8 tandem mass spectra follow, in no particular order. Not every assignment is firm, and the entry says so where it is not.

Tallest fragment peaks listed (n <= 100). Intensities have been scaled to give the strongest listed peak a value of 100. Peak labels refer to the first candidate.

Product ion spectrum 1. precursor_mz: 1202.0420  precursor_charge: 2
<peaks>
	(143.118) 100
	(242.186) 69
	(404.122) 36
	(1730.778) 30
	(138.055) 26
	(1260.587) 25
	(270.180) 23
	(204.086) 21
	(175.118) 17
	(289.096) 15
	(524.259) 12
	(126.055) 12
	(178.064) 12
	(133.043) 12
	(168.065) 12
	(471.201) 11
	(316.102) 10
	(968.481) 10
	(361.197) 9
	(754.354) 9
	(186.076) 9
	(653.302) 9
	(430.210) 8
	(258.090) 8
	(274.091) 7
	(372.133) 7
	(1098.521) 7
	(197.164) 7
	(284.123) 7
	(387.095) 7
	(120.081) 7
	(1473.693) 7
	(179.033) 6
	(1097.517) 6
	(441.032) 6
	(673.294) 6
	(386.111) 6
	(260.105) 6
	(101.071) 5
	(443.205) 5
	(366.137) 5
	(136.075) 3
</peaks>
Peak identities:
y1 +R: 175.118
y2 +W: 361.197
y3 +Y: 524.259
y4 +E: 653.302
y5 +T: 754.354
y7 +TL: 968.481
y8 +E: 1097.517
y9 +Y: 1260.587
y11 +NV: 1473.693
y13 +PC[+57.0215]: 1730.778
b2 +[+57.0215]-LV: 270.180
b3 +C[+57.0215]: 430.210
b5 +QD: 673.294
a1: 143.118
a2: 242.186
PC[+57.0215] internal: 258.090
VC[+57.0215] internal: 260.105
C[+57.0215]Q internal: 289.096
PC[+57.0215]N internal: 372.133
C[+57.0215]QD internal: 404.122
PC[+57.0215]NV internal: 471.201
immonium Q: 101.071
immonium C(cam): 133.043
immonium Y: 136.075
y8+i: 1098.521
Top candidate: [+57.0215]-LVC[+57.0215]QDPC[+57.0215]NVYETLTEYWR [favoured, 70%]

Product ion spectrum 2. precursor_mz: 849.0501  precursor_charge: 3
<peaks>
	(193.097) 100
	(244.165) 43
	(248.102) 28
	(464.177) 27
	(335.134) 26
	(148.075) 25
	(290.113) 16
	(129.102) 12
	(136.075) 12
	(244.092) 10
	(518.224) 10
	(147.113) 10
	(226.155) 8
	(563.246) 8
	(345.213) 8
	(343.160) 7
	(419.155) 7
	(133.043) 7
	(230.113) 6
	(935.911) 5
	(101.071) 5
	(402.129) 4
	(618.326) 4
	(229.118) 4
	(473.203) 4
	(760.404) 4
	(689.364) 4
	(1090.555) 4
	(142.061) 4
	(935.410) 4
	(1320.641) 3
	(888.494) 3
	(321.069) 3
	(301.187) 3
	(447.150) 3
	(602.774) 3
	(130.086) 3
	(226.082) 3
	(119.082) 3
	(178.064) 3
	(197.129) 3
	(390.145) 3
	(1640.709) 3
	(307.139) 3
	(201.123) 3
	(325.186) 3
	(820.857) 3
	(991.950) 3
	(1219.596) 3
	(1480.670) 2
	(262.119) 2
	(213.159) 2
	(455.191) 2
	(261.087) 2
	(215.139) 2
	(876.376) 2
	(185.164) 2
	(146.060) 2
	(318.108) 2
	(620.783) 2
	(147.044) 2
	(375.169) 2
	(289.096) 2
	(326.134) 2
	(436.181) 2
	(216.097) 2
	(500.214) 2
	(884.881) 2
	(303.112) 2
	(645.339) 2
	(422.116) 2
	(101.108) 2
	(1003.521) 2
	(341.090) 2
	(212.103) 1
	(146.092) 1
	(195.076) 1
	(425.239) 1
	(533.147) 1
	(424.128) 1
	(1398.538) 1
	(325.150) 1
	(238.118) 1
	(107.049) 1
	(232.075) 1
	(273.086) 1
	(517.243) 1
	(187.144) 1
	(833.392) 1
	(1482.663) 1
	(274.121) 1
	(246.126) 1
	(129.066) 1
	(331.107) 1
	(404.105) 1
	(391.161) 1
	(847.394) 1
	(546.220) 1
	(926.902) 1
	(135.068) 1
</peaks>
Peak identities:
y1 +K: 147.113
y2 +P: 244.165
y3 +T: 345.213
y5 +C[+57.0215]L: 618.326
y6 +A: 689.364
y7 +A: 760.404
y8 +K: 888.494
y9 +D: 1003.521
y10 +S: 1090.555
y11 +E: 1219.596
y12 +T: 1320.641
y13 +C[+57.0215]: 1480.670
y14 +C[+57.0215]: 1640.709
y14^2: 820.857
y15^2 +Q: 884.881
y16^2 +T: 935.410
y17^2 +L: 991.950
b2 +[+57.0215]-YN: 335.134
b3 +E: 464.177
b4 +V: 563.246
y1-18: 129.102
y1-17: 130.086
y2-18: 226.155
y15-17^2: 876.376
y16-17^2: 926.902
b2-17: 318.108
b3-17: 447.150
b4-17: 546.220
a1: 193.097
a2: 307.139
a3: 436.181
VL-28 internal: 185.164
LT-28 internal: 187.144
LT-18 internal: 197.129
EV-28 internal: 201.123
TQ-18 internal: 212.103
VL internal: 213.159
LT internal: 215.139
NE-28 internal: 216.097
NE-18 internal: 226.082
EV internal: 229.118
TQ internal: 230.113
AC[+57.0215] internal: 232.075
NE internal: 244.092
C[+57.0215]L-28 internal: 246.126
C[+57.0215]L internal: 274.121
QC[+57.0215] internal: 289.096
AAC[+57.0215] internal: 303.112
C[+57.0215]C[+57.0215] internal: 321.069
NEV-18 internal: 325.150
NEV internal: 343.160
C[+57.0215]LT internal: 375.169
TQC[+57.0215] internal: 390.145
C[+57.0215]C[+57.0215]T-18 internal: 404.105
C[+57.0215]C[+57.0215]T internal: 422.116
immonium Q: 101.071
immonium K: 101.108
immonium C(cam): 133.043
immonium Y: 136.075
y16^2+i: 935.911
Top candidate: [+57.0215]-YNEVLTQC[+57.0215]C[+57.0215]TESDKAAC[+57.0215]LTPK [favoured, 65%]

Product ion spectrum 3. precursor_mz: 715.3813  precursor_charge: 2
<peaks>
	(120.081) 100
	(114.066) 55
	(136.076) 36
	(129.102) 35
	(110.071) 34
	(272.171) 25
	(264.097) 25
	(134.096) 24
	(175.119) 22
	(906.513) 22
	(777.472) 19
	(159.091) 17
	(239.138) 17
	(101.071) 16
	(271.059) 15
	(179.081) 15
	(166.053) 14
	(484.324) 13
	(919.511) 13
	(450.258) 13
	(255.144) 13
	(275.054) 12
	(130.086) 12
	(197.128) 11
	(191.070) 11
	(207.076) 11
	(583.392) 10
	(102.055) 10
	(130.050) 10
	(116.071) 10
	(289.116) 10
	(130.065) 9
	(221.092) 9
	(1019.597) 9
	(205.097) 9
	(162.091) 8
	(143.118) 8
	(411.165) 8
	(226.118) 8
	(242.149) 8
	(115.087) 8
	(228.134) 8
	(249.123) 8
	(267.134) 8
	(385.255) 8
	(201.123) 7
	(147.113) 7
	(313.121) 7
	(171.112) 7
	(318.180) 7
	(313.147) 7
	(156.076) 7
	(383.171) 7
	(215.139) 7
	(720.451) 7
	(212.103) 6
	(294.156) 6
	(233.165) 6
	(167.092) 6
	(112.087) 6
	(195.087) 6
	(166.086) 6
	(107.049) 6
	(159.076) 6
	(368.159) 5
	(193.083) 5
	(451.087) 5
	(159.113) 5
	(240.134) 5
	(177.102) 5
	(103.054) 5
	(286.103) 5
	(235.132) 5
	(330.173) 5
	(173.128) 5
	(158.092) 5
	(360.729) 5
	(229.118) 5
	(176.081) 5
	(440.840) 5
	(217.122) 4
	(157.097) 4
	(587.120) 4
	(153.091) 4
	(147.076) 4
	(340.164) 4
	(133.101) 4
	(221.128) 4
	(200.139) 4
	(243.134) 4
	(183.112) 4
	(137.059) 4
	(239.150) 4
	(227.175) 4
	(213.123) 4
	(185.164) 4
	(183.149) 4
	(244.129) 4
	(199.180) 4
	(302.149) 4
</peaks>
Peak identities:
y1 +R: 175.119
y2 +P: 272.171
y3 +I: 385.255
y4 +V: 484.324
y5 +V: 583.392
y6 +H: 720.451
y6^2: 360.729
y7 +G: 777.472
y8 +E: 906.513
y9 +I: 1019.597
b1 +[+43.0058]-Y: 207.076
b2 +G: 264.097
b3 +F: 411.165
y1-17: 158.092
y2-17: 255.144
a1: 179.081
a3: 383.171
GHV internal: 294.156
GFI internal: 318.180
immonium E: 102.055
immonium H: 110.071
immonium R-17: 112.087
immonium F: 120.081
immonium Y: 136.076
Top candidate: [+43.0058]-YGFIEGHVVIPR [probable, 90%]
Monoisotopic mass: 1428.7514 Da; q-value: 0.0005

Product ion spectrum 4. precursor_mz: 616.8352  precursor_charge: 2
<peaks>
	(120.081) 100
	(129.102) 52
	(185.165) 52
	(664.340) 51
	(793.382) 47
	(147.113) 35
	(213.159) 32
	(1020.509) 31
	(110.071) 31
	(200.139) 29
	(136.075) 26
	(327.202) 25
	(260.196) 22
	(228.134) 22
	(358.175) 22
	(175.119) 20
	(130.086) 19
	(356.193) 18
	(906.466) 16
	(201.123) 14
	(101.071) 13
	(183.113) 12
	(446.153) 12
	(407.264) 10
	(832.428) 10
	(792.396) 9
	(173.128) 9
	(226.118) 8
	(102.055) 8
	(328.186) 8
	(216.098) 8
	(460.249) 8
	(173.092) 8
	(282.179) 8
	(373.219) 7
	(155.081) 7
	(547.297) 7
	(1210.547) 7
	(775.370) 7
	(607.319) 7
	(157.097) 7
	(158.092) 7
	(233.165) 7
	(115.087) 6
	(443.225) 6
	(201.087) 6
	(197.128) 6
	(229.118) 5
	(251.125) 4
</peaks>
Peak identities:
y1 +R: 175.119
y3 +PT: 373.219
y4 +S: 460.249
y5 +F: 607.319
y6 +G: 664.340
y7 +Q[+0.9840]: 793.382
y8 +I: 906.466
y9 +N: 1020.509
b2 +VL: 213.159
b3 +N: 327.202
y1-17: 158.092
y3-17: 356.193
y4-17: 443.225
y7-18: 775.370
a2: 185.165
LN-28 internal: 200.139
LN internal: 228.134
immonium F: 120.081
Top candidate: VLNIQ[+0.9840]GFSPTR [secure, 99%]
Monoisotopic mass: 1231.6561 Da; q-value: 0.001; Protein: Alpha-1B-glycoprotein (A1bg, Q9EPH1); Position in protein: 262-272

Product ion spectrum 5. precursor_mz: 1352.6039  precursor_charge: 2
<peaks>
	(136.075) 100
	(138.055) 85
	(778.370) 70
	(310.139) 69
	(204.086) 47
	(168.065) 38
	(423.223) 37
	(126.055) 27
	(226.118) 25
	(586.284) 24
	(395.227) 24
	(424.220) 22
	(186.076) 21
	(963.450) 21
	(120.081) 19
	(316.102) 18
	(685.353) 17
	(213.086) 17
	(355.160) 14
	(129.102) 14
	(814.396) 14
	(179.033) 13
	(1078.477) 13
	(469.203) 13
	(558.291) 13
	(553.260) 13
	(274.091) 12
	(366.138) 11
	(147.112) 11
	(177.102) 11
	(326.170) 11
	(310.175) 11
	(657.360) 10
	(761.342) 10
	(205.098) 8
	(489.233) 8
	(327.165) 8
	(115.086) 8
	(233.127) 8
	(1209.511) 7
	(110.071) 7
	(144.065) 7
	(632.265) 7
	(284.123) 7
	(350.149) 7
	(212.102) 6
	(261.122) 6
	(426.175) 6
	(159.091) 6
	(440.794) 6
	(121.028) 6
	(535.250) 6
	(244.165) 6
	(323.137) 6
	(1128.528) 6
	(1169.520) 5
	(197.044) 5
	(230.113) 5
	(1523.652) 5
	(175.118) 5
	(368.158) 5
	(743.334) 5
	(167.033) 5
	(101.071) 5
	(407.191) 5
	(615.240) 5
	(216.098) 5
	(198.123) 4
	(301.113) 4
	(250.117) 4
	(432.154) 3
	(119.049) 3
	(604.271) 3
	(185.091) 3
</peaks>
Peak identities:
y1 +K: 147.112
y2 +Y: 310.175
y3 +N: 424.220
y4 +E: 553.260
y6 +PQ: 778.370
y8 +GQ: 963.450
y9 +N[+0.9840]: 1078.477
y10 +M: 1209.511
y12 +WQ: 1523.652
b2 +GF: 205.098
b3 +Y: 368.158
y1-18: 129.102
y3-17: 407.191
y4-18: 535.250
y6-17: 761.342
b3-18: 350.149
a2: 177.102
N[+0.9840]GQ internal: 301.113
PPD internal: 310.139
PDI internal: 326.170
PQE internal: 355.160
PPDI internal: 423.223
QMN[+0.9840]G internal: 432.154
PQEN internal: 469.203
PDIY internal: 489.233
PPDIY internal: 586.284
PQENY internal: 632.265
PPDIYV internal: 685.353
immonium Q: 101.071
immonium F: 120.081
immonium Y: 136.075
immonium W: 159.091
Top candidate: GFYPPDIYVEWQMN[+0.9840]GQPQENYK [secure, 99%]
Monoisotopic mass: 2703.1952 Da; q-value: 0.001

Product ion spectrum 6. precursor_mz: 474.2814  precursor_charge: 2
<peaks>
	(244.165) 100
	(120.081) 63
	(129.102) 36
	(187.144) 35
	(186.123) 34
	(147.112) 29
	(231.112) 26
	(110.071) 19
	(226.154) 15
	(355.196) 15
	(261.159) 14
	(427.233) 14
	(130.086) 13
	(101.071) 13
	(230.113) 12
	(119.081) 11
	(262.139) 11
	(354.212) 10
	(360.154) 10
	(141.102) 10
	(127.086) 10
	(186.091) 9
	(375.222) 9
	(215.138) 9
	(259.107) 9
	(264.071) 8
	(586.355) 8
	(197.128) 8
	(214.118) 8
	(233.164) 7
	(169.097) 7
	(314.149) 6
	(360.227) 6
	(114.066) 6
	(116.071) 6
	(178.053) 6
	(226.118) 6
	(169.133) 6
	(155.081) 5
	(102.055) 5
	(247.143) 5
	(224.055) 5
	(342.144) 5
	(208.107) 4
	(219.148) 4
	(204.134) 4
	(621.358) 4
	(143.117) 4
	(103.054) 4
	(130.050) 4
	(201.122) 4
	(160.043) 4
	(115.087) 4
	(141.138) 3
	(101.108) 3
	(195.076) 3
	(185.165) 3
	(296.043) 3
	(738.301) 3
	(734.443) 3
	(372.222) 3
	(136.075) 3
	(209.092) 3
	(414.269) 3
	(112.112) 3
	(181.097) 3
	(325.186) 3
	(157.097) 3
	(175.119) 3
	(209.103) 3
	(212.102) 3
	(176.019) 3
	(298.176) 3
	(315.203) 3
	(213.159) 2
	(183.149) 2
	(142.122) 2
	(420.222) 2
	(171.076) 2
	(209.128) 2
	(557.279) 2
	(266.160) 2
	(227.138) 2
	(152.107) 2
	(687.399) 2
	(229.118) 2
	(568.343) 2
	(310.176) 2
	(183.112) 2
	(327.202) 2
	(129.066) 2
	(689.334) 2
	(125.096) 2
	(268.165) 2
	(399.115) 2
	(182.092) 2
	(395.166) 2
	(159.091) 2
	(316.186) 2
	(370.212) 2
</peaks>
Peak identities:
y1 +K: 147.112
y2 +D: 262.139
y3 +I: 375.222
y5 +FV: 621.358
y6 +L: 734.443
b2 +NV: 214.118
b3 +L: 327.202
y1-18: 129.102
y1-17: 130.086
b3-17: 310.176
a2: 186.123
VLF internal: 360.227
immonium K: 101.108
immonium F: 120.081
Top candidate: NVLFVIDK [uncertain, 40%]

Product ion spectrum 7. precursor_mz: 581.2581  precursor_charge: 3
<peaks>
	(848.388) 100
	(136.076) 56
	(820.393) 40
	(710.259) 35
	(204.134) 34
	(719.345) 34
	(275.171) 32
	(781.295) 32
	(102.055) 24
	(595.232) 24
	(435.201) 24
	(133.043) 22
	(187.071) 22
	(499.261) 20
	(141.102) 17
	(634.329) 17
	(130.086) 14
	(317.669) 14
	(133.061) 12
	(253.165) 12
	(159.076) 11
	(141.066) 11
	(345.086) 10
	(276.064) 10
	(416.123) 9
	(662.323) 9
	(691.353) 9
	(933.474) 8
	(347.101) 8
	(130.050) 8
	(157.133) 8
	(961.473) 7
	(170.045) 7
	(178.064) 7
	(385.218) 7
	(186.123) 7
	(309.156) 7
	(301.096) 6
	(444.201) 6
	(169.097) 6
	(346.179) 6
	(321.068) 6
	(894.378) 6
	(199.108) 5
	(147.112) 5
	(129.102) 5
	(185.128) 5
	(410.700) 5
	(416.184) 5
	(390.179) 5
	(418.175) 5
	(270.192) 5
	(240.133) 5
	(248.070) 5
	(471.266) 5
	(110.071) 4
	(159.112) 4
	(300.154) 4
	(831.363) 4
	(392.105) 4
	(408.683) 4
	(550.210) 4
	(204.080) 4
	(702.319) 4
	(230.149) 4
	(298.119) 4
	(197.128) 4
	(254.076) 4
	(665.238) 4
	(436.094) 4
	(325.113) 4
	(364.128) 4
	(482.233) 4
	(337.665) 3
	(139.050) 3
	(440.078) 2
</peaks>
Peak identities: none made
Top candidate: unassigned

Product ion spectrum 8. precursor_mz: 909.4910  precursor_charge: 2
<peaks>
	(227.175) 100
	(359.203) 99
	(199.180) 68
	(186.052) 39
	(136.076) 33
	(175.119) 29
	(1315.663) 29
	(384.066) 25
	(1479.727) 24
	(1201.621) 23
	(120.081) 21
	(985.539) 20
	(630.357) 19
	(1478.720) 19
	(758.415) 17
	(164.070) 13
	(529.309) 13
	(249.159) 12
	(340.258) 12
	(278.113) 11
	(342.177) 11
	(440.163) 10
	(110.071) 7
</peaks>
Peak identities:
y1 +R: 175.119
y3 +PS: 359.203
y5 +GI: 529.309
y6 +T: 630.357
y7 +Q: 758.415
y9 +NL: 985.539
y11 +TN[+0.9840]: 1201.621
y12 +N: 1315.663
y13 +Y: 1478.720
b2 +LL: 227.175
b3 +I: 340.258
y3-17: 342.177
a2: 199.180
YN internal: 278.113
immonium Y: 136.076
y13+i: 1479.727
Top candidate: LLIYNTN[+0.9840]NLQTGIPSR [probable, 95%]
Monoisotopic mass: 1816.9683 Da; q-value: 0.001

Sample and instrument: The sample was obtained from Rattus norvegicus. The enzyme used for digestion was trypsin.